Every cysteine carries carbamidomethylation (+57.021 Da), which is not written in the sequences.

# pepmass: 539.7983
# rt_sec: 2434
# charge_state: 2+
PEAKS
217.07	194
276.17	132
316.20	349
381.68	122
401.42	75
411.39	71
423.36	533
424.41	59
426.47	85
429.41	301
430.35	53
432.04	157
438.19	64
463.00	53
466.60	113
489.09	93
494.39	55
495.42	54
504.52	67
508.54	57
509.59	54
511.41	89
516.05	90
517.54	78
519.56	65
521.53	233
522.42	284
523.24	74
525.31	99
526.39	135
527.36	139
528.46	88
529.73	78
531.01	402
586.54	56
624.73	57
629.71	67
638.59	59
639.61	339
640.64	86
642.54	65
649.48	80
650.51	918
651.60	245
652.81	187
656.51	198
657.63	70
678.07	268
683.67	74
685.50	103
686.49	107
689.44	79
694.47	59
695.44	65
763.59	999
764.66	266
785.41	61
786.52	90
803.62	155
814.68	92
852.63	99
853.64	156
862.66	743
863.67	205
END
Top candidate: TDVLNLFTR (0.99)
Modified residues: none | Molecular formula: C48H79N13O15 | Calculated mass: 1077.5819 Da | Precursor error: +0.2 ppm | Intensity explained: 61% | Protein: Lipoprotein (TS59_1051, A0AAE2JTU3) | Measured neutral mass: 1077.582 Da
Annotation: 276.17 = y2 | 423.36 = y3 | 650.51 = y5 | 763.59 = y6 | 862.66 = y7 | 432.04 = y7++ | 217.07 = b2 | 316.20 = b3 | 429.41 = b4 | 656.51 = b6 | 803.62 = b7 | 411.39 = b4-H2O | 525.31 = b5-H2O | 526.39 = b5-NH3 | 638.59 = b6-H2O | 786.52 = b7-NH3 | 401.42 = a4 | 531.01 = prec-H2O++ | 424.41 = y3 13C | 430.35 = b4 13C | 651.60 = y5 13C | 657.63 = b6 13C | 764.66 = y6 13C | 863.67 = y7 13C

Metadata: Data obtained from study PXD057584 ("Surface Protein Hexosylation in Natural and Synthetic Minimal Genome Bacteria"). The study's record names Mycoplasmoides genitalium G37 and Mycoplasma mycoides subsp. capri str. GM12. The sample: strain: JCVI-Syn3A; material: membrane-enriched cell fraction; genotype: synthetic minimal genome; medium: SP4 medium with 3 mg/mL maltose; time: stationary phase; extract: trypsin/Lys-C digest, C18 cleanup. The protease here was trypsin. Measured on LTQ Orbitrap Velos Pro. Fragment tolerance: 0.5 m/z.